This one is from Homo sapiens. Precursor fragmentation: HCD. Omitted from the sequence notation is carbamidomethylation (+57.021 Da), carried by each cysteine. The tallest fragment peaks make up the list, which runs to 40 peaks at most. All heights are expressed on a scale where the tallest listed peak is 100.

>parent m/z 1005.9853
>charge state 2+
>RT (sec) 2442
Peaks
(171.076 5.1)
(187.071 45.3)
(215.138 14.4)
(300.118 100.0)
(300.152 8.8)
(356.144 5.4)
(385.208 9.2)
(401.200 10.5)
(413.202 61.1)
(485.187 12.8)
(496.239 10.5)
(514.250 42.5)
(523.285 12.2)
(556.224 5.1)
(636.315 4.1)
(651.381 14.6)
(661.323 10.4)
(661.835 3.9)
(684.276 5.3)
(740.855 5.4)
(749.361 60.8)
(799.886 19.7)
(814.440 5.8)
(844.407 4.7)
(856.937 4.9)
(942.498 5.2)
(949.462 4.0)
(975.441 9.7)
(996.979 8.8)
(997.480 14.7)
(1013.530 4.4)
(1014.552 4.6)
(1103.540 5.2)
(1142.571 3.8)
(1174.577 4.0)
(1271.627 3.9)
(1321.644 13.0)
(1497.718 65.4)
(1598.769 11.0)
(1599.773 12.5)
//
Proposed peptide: [+42.0106]-AGELTPEEEAQYKKAFSA - high
PTMs: acetylation on the N-terminus; Monoisotopic mass: 2009.9582 Da; Precursor mass error: -1.1 ppm; Observed mass: 2009.956 Da; Stretches of unproven order: P6-E7, K14-A15, F16-A18
Peak labels:
300.12,b3
1497.72,y13
413.20,b4
749.36,y13 2+
187.07,int. GE
514.25,b5
799.89,y14 2+
997.48,p-NH3 2+
651.38,y6
215.14,int. LT
485.19,int. PEEE
1599.77,y14 13C
523.29,y5
1598.77,y14
401.20,int. GELT
496.24,b5-H2O
385.21,a4
996.98,p-H2O 2+
300.15,int. GEL
814.44,y7
356.14,int. PEE
740.86,y13-NH3 2+
942.50,y8
171.08,b2
556.22,int. PEEEA
844.41,b15 2+
1013.53,y9
636.32,y11 2+
949.46,y17 2+
1271.63,y11
1142.57,y10